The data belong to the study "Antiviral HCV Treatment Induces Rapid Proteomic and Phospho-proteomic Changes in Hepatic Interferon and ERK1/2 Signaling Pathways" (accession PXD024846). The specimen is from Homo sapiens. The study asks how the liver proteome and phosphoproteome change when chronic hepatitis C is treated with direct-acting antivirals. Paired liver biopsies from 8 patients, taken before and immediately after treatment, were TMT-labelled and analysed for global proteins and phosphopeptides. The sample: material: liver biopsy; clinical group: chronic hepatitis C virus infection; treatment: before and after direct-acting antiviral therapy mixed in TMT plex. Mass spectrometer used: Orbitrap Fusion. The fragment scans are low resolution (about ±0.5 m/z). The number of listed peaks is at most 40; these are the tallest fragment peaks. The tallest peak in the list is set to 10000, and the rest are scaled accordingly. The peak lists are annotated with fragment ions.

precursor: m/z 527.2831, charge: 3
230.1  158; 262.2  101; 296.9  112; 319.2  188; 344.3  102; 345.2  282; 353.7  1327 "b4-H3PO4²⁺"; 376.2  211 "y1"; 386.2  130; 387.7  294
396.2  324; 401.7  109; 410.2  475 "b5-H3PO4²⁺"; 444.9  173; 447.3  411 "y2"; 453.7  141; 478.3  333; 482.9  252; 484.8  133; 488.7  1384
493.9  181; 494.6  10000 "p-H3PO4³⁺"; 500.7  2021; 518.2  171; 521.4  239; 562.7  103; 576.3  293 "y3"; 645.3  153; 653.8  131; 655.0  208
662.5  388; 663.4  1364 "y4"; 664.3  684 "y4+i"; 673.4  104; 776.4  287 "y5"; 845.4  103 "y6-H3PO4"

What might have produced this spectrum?
(tmt)-RHNS(ph)ISEAK(tmt)
Confidence: very high

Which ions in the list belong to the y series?
y1, y2, y3, y4 and y5.